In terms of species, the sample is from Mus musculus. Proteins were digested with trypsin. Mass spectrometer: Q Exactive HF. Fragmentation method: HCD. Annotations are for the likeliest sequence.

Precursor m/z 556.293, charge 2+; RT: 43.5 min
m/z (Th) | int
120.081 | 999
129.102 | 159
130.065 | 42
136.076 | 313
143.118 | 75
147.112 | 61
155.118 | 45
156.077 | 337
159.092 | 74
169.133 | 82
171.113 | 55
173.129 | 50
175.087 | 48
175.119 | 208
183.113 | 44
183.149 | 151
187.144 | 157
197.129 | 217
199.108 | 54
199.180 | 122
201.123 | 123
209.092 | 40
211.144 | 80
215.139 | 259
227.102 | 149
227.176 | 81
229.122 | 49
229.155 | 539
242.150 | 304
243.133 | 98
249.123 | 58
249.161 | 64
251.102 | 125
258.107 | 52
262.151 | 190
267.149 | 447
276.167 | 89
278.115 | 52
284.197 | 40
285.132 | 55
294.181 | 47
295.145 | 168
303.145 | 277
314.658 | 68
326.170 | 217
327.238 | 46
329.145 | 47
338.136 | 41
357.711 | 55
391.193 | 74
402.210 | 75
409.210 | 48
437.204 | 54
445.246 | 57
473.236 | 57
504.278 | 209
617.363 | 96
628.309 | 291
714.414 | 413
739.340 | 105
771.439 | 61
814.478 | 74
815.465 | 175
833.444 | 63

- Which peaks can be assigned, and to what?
  imm. F 120.081
y1 156.077
b3 242.150
internal GLL 284.197
y2-H2O 285.132
y2 303.145
y5++ 314.658
internal PEV 326.170
y3 402.210
internal PEVF 473.236
y5 628.309
y6-H2O 739.340

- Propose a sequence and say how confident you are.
  AGLLEPEVFH
Conf.: 99%

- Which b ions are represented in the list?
  b3.